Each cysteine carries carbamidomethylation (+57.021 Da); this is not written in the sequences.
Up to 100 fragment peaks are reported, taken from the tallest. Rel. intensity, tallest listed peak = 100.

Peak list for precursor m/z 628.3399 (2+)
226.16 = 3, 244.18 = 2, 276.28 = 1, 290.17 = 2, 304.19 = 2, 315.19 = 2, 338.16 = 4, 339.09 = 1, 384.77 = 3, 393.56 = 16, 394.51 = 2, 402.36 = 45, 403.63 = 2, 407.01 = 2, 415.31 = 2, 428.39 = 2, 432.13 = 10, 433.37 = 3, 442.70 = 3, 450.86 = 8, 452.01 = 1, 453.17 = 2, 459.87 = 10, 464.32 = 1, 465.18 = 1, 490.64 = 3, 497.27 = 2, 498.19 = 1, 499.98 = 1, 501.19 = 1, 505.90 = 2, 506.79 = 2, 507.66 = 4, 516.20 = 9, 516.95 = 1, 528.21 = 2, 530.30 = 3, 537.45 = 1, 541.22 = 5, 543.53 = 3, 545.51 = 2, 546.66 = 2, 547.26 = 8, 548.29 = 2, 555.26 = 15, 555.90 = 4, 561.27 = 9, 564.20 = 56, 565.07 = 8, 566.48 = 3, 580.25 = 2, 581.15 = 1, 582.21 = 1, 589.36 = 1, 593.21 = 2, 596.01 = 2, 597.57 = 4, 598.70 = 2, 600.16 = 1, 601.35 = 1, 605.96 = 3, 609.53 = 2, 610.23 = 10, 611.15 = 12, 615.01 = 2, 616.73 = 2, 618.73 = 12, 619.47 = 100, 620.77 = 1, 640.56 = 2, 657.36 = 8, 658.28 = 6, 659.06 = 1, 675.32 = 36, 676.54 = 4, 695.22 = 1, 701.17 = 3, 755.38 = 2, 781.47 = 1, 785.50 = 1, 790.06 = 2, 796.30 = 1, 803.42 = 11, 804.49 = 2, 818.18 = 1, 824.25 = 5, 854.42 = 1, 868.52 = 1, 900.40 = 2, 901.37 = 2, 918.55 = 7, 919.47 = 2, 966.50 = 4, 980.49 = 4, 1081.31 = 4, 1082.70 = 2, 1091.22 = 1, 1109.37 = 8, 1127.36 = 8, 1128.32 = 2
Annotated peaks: 432.13 -> y3; 561.27 -> y4; 675.32 -> y5; 803.42 -> y6; 402.36 -> y6 2+; 918.55 -> y7; 459.87 -> y7 2+; 516.20 -> y8 2+; 338.16 -> b3; 824.25 -> b7; 980.49 -> b8; 1109.37 -> b9; 555.26 -> b9 2+; 415.31 -> y3-NH3; 657.36 -> y5-H2O; 901.37 -> y7-NH3; 564.20 -> b5-NH3 or y9-H2O 2+; 619.47 -> precursor-H2O 2+; 804.49 -> y6 M+1; 919.47 -> y7 M+1
Peptide candidates:
* [Gln->pyro-Glu]-QILDKNEREK, firm
Modified residues: cyclisation to pyroglutamate on the N-terminus
Formula: C53H90N16O19
Calculated mass: 1254.6568 Da
Precursor mass error: +6.7 ppm
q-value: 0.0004
Protein: Large ribosomal subunit assembly factor BipA (bipA, A0A2T5IRC9)
Organism: Trichococcus patagoniensis
Residues the ladder does not order: Q1-I2

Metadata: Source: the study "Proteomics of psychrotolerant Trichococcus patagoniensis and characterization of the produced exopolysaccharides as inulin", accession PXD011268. The sample originates from Trichococcus patagoniensis. Peptides were produced with trypsin as the protease. Acquisition details: instrument LTQ Orbitrap, fragmentation CID. Fragment tolerance: 0.5 m/z.